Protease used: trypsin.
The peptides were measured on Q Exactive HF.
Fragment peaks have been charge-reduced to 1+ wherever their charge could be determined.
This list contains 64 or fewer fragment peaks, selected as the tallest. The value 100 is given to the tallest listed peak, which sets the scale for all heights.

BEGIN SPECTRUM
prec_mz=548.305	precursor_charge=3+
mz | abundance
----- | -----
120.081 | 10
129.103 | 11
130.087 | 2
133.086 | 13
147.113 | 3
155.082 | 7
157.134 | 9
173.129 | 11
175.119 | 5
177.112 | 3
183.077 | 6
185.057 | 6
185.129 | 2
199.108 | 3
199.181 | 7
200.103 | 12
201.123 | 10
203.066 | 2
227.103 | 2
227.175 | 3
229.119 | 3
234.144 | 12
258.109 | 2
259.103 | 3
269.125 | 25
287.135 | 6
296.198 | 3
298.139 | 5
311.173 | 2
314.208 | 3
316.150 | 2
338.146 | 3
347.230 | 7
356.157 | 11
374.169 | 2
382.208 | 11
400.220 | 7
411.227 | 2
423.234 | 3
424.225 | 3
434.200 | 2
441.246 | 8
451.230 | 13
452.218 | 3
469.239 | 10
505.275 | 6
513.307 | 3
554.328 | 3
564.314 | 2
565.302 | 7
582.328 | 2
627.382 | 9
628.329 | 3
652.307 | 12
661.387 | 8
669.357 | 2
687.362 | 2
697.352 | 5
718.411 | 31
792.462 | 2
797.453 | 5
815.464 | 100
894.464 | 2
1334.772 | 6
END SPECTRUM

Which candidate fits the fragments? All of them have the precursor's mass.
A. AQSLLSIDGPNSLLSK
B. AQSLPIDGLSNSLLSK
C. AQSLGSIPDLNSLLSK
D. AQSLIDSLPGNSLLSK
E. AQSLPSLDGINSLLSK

AQSLIDSLPGNSLLSK, candidate D.

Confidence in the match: confident, 99%
Peak annotations: 815.464 [y8], 718.411 [y7], 269.125 [b3-H2O], 200.103 [b2], 234.144 [y2], 129.103 [y1-H2O], 356.157 [int(PGNS)], 382.208 [b4-H2O], 173.129 [int(SL-CO)], 469.239 [int(PGNSL)], 201.123 [int(SL)], 661.387 [y6], 347.230 [y3], 155.082 [int(PG)], 400.220 [b4], 199.181 [int(LI-CO)], 287.135 [b3], 183.077 [b2-NH3], 185.057 [int(DS-H2O)], 697.352 [b7-H2O], 797.453 [y8-H2O], 298.139 [int(IDS-H2O)], 147.113 [y1], 628.329 [b6], 513.307 [b5], 227.175 [int(LI)], 314.208 [int(SLI)], 229.119 [int(ID)], 296.198 [int(SLI-H2O)], 259.103 [int(GNS)], 203.066 [int(DS)], 316.150 [int(IDS)], 130.087 [y1-NH3], 582.328 [int(PGNSLL)]